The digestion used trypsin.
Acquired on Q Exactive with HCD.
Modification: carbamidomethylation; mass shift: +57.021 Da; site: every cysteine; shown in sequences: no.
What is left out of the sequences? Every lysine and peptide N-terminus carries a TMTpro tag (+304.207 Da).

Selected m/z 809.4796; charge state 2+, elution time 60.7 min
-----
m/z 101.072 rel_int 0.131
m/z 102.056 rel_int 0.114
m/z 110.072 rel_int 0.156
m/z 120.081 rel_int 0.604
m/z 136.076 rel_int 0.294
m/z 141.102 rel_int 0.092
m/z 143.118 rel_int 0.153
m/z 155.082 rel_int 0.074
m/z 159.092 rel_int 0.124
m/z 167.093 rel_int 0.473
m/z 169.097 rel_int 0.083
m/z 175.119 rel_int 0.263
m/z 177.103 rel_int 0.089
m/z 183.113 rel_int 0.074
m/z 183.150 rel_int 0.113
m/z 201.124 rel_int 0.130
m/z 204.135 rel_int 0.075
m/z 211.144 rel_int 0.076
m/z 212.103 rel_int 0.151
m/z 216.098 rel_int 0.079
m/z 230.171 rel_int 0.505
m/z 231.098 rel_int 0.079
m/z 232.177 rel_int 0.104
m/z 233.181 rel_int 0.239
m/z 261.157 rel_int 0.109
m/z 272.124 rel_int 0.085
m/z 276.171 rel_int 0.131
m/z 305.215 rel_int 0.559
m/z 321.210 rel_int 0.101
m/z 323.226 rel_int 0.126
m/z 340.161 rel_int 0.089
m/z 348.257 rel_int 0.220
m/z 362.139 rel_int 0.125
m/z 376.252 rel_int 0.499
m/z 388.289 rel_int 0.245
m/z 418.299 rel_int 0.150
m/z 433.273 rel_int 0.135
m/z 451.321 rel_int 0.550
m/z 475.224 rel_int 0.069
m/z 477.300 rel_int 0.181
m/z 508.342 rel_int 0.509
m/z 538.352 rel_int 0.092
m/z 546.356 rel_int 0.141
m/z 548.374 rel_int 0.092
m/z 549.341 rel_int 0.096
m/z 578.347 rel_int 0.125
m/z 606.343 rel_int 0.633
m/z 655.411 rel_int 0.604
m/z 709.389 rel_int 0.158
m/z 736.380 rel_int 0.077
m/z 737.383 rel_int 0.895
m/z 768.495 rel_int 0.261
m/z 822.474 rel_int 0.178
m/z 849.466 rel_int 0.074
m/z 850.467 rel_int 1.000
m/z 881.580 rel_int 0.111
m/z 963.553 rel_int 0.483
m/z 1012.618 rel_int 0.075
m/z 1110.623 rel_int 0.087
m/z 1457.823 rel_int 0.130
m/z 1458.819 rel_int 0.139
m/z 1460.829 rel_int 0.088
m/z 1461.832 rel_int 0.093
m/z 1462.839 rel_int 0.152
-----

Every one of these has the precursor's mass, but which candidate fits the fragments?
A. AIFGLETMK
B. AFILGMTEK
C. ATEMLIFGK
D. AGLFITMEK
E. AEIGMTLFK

ATEMLIFGK, option C. Matching b and y ions: 2 for A, 2 for B, 13 for C, 4 for D and 2 for E.

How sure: 0.99
Peak assignments:
102.056 immonium E
120.081 immonium F
231.098 TE internal
305.215 cleaved tag
348.257 a1
362.139 TEM internal
376.252 b1
451.321 y1
475.224 TEML internal
477.300 b2
508.342 y2
578.347 a3
606.343 b3
655.411 y3
709.389 a4
737.383 b4
768.495 y4
822.474 a5
850.467 b5
881.580 y5
963.553 b6
1012.618 y6
1110.623 b7